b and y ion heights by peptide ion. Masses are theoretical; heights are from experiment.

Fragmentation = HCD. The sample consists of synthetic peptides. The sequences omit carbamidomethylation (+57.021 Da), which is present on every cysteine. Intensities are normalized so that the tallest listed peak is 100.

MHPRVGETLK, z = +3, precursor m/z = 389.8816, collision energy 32
147.1128	54	y1
260.1969	11	y2
269.1067	78	b2
361.2445	5	y3
401.7427	1	y7^2
404.2001	2	b7^2
450.2691	100	y8^2
518.7985	21	y9^2
522.2606	1	b4
547.3086	3	y5
646.3770	4	y6
802.4781	1	y7
807.3930	4	b7
899.5309	8	y8
908.4407	3	b8

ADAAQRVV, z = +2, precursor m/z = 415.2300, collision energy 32
118.0863	5	y1
187.0713	58	b2
217.1547	3	y2
258.1085	24	b3
286.6794	4	y5^2
322.1979	1	y6^2
329.1456	2	b4
373.2558	18	y3
501.3144	83	y4
572.3515	90	y5
613.3052	9	b6
643.3886	100	y6
712.3737	2	b7
758.4155	32	y7

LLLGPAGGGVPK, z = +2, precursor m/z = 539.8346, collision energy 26
147.1128	1	y1
227.1754	95	b2
244.1656	17	y2
340.2595	13	b3
341.6978	45	y8^2
370.2085	11	y9^2
397.2809	11	b4
426.7505	54	y10^2
457.2769	2	y5
483.2926	9	y11^2
514.2984	8	y6
565.3708	2	b6
585.3355	4	y7
682.3882	53	y8
739.4097	95	y9
835.5036	7	b10
852.4938	100	y10
965.5778	4	y11

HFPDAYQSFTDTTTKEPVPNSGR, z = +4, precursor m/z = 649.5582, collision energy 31
265.6377	32	y5^2
285.1346	42	b2
319.1725	6	y3
363.6983	6	y7^2
366.1610	3	b6^2
430.1903	4	b7^2
433.2154	9	y4
497.2143	7	b4
530.2681	100	y5
542.7909	4	y10^2
568.2514	64	b5
622.3060	13	y17^3
643.8386	9	y12^2
701.3521	10	y13^2
726.3893	48	y7
731.3148	38	b6
751.8759	25	y14^2
825.4101	17	y15^2
855.4319	22	y8
859.3734	10	b7
868.9261	30	y16^2
935.4182	12	b16^2
946.4053	9	b8
983.5269	7	y9
1084.5746	10	y10
1185.6222	4	y11

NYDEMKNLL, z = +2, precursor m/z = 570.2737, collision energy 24
132.1019	28	y1
245.1860	20	y2
278.1135	43	b2
359.2289	2	y3
393.1405	7	b3
448.1844	4	b7^2
487.3239	10	y4
513.2523	12	y8^2
522.1830	9	b4
618.3643	18	y5
653.2236	5	b5
747.4069	21	y6
862.4339	100	y7
895.3615	40	b7
1008.4455	30	b8
1025.4972	5	y8

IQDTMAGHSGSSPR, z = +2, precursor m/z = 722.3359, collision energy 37
175.1190	10	y1
242.1499	33	b2
272.1717	13	y2
357.1768	19	b3
359.2037	5	y3
364.1777	13	y7^2
392.6884	4	y8^2
428.2070	13	y9^2
446.2358	4	y4
458.2245	10	b4
503.2572	22	y5
544.2511	12	y11^2
590.2892	54	y6
601.7646	5	y12^2
665.7939	5	y13^2
727.3482	31	y7
784.3696	99	y8
855.4067	100	y9
986.4473	48	y10
1087.4949	44	y11
1202.5219	77	y12

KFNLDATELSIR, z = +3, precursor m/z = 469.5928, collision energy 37
175.1190	51	y1
244.6632	2	y4^2
276.1707	4	b2
288.2030	16	y2
309.6659	2	b5^2
345.1845	5	b6^2
375.2350	96	y3
390.2136	14	b3
488.3191	100	y4
503.2976	17	b4
617.3617	53	y5
618.3246	29	b5
689.3617	10	b6
718.4094	14	y6
789.4465	5	y7
790.4094	4	b7
919.4520	2	b8

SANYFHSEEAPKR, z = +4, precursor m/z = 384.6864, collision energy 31
159.0764	31	b2
175.1190	45	y1
200.6370	31	y3^2
236.1555	24	y4^2
273.1194	2	b3
300.6768	7	y5^2
303.2139	12	y2
318.4982	19	y8^3
365.1981	2	y6^2
367.5210	10	y9^3
400.2667	70	y3
408.7141	24	y7^2
421.8754	8	y10^3
454.5422	5	b12^3
459.8897	3	y11^3
471.3038	32	y4
477.2436	100	y8^2
550.7778	34	y9^2
600.3464	23	y5
632.3094	21	y10^2
681.3097	3	b12^2
689.3309	6	y11^2
729.3890	19	y6
816.4210	66	y7
953.4799	10	y8
1100.5483	2	y9

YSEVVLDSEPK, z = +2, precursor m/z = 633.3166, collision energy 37
147.1128	9	y1
244.1656	100	y2
251.1026	18	b2
373.2082	3	y3
380.1452	16	b3
460.2402	25	y4
479.2137	5	b4
575.2672	16	y5
688.3512	23	y6
787.4196	22	y7
886.4880	10	y8
1015.5306	6	y9
1102.5626	6	y10

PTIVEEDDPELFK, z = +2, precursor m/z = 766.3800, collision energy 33
147.1128	13	y1
199.1077	65	b2
294.1812	66	y2
312.1918	39	b3
407.2653	15	y3
411.2602	14	b4
536.3079	2	y4
540.3028	6	b5
633.3607	100	y5
669.3454	4	b6
748.3876	12	y6
784.3723	3	b7
863.4146	12	y7
899.3993	12	b8
992.4571	20	y8
1121.4998	40	y9
1125.4946	4	b10
1220.5681	39	y10
1238.5787	1	b11
1333.6522	17	y11
1434.6998	8	y12

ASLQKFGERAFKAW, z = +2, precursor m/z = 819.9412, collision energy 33
159.0764	10	b2
205.0972	17	y1
272.1605	10	b3
276.1343	15	y2
400.2191	17	b4
404.2292	18	y3
509.2774	4	b9^2
528.3140	4	b5
551.2977	4	y4
618.3302	7	b11^2
620.3353	14	y10^2
622.3348	2	y5
675.3824	20	b6
682.3777	49	b12^2
684.3646	9	y11^2
717.8962	52	b13^2
732.4039	4	b7
740.9066	11	y12^2
778.4359	14	y6
784.4226	8	y13^2
861.4465	2	b8
907.4785	12	y7
964.4999	74	y8
1017.5476	8	b9
1088.5847	5	b10
1111.5684	100	y9
1235.6531	10	b11
1239.6633	59	y10
1363.7480	7	b12
1367.7219	19	y11
1480.8059	2	y12